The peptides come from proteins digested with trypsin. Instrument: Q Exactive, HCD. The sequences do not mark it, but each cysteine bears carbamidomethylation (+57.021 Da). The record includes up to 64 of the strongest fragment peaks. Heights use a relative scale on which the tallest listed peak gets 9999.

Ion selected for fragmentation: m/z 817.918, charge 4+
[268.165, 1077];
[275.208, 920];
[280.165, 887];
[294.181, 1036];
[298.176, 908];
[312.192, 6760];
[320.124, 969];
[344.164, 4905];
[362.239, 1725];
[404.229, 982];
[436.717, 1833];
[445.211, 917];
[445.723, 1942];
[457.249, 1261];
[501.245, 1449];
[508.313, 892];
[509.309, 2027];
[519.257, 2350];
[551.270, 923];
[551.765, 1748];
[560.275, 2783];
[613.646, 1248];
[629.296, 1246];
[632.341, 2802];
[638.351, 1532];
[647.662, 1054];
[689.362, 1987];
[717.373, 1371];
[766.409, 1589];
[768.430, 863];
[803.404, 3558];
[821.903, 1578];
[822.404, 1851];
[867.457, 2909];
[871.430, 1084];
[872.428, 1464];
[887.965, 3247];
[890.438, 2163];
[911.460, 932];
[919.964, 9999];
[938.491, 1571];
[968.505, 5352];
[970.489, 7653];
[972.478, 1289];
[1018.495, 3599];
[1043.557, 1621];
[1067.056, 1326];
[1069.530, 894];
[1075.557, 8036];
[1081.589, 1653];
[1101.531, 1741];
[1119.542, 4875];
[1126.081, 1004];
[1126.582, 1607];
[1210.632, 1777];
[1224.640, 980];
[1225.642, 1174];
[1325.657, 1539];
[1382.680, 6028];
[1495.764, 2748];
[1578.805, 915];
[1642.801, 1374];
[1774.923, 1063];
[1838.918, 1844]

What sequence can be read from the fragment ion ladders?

The neutral mass of the precursor (m/z 817.918, 4+) is 3267.643 Da.

y ions: C-terminus first, starting mass water plus a proton (19.018):
y2 275.208: +256.190 = a mass that would fit K + K
y3 362.239: +87.031 = S
y4 509.309: +147.070 = F
y5 638.351: +129.042 = E
y6 766.409: +128.058 = Q
y7 867.457: +101.048 = T
y8 968.505: +101.048 = T
y9 1081.589: +113.084 = L/I
y10 1210.632: +129.043 = E
y11 1325.657: +115.025 = D
y12 1382.680: +57.023 = G
y13 1495.764: +113.084 = L/I
y14 1642.801: +147.037 = M(+15.99)
y16 1838.918: +196.117 = a gap that fits P + V (order open)
From the final y ion to the full peptide (MH+): 1429.73 = residues left unassigned

Here is the b series, read from the N-terminus and starting from a proton (1.007):
b? 404.229: +403.222 = residues left unassigned
b? 519.257: +115.028 = D
b? 632.341: +113.084 = L/I
b? 689.362: +57.021 = G
b? 803.404: +114.042 = N
b? 890.438: +87.034 = S
b? 1018.495: +128.057 = Q
b? 1119.542: +101.047 = T

Joining the ladders at b 1119.542 and y 1838.918: 311.20 = residues left unassigned

These steps get as far as (403.222 Da)DLGNSQT(311.20 Da)(196.117 Da)M[+15.9949]LGDELTTQEFS(256.190 Da), leaving the gaps open. L = Leu or Ile.

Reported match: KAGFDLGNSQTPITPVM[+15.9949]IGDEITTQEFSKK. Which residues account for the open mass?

KAGF accounts for the 403.222 gap (calc. 403.222).
PIT accounts for the 311.20 gap (calc. 311.185).
PV accounts for the 196.117 gap (calc. 196.121).
KK accounts for the 256.190 gap (calc. 256.190).
Its calculated mass is 3267.633 Da, and the precursor gives 3267.643.

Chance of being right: 99%
Assignments: y2 (275.208) | y3 (362.239) | y4 (509.309) | y5 (638.351) | y6 (766.409) | y7 (867.457) | y8 (968.505) | y9 (1081.589) | y10 (1210.632) | y11 (1325.657) | y12 (1382.680) | y13 (1495.764) | y14 (1642.801) | y14²⁺ (821.903) | y15²⁺ (871.430) | y16 (1838.918) | y16²⁺ (919.964) | y16³⁺ (613.646) | y17²⁺ (970.489) | y19²⁺ (1075.557) | y19³⁺ (717.373) | y20²⁺ (1126.081) | b4 (404.229) | b5 (519.257) | b6 (632.341) | b7 (689.362) | b8 (803.404) | b9 (890.438) | b9²⁺ (445.723) | b10 (1018.495) | b11 (1119.542) | b11²⁺ (560.275) | y14-CH4SO (1578.805) | y16-CH4SO (1774.923) | y16-CH4SO²⁺ (887.965) | y17-CH4SO²⁺ (938.491) | y19-CH4SO²⁺ (1043.557) | b5-H2O (501.245) | b9-H2O (872.428) | b9-H2O²⁺ (436.717) | b11-H2O (1101.531) | b11-H2O²⁺ (551.270) | b11-NH3²⁺ (551.765) | internal-TPV-H2O (280.165) | internal-TPI-H2O (294.181) | internal-TPV (298.176) | internal-TPI (312.192) | internal-GFD (320.124) | internal-PVM[+15.9949] (344.164) | internal-TPVM[+15.9949] (445.211) | internal-PVM[+15.9949]I (457.249) | internal-PITPV (508.313) | internal-PVM[+15.9949]IGD (629.296) | y14²⁺ 13C (822.404) | y20²⁺ 13C (1126.582)